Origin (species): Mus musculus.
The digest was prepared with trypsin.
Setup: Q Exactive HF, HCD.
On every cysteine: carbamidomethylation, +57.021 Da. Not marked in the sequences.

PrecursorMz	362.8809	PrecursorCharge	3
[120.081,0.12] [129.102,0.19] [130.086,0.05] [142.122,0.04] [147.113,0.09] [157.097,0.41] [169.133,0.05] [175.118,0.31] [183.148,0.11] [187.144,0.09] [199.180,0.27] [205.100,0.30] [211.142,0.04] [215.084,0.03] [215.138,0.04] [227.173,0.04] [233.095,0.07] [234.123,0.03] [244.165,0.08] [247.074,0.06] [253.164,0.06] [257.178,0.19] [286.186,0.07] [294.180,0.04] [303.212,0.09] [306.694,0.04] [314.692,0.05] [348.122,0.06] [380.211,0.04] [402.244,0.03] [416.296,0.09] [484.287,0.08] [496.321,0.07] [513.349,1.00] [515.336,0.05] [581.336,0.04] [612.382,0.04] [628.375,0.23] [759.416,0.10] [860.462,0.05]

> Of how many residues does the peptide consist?
Peptide length = 9 residues.

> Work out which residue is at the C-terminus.
R, arginine.

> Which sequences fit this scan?
LLTMDPIKR - very strong, 99%

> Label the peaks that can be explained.
513.349 → y4
175.118 → y1
205.100 → int(TM-CO)
199.180 → a2
628.375 → y5
257.178 → y4²⁺
183.148 → int(PI-CO)
759.416 → y6
187.144 → int(LT-CO)
416.296 → y3
303.212 → y2
233.095 → int(TM)
496.321 → y4-NH3
286.186 → y2-NH3
348.122 → int(TMD)
247.074 → int(MD)
860.462 → y7
314.692 → y5²⁺
227.173 → b2
215.138 → int(LT)
211.142 → int(PI)
380.211 → y6²⁺
215.084 → int(TM-H2O)

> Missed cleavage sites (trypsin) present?
n = 1; after K8.

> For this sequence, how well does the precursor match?
Using the theoretical m/z of 362.8828, one obtains an error of -5.4 ppm.

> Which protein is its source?
Cyclin-dependent kinase 8 (Cdk8, Q8R3L8), residues 315 to 323.

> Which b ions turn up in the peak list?
b2.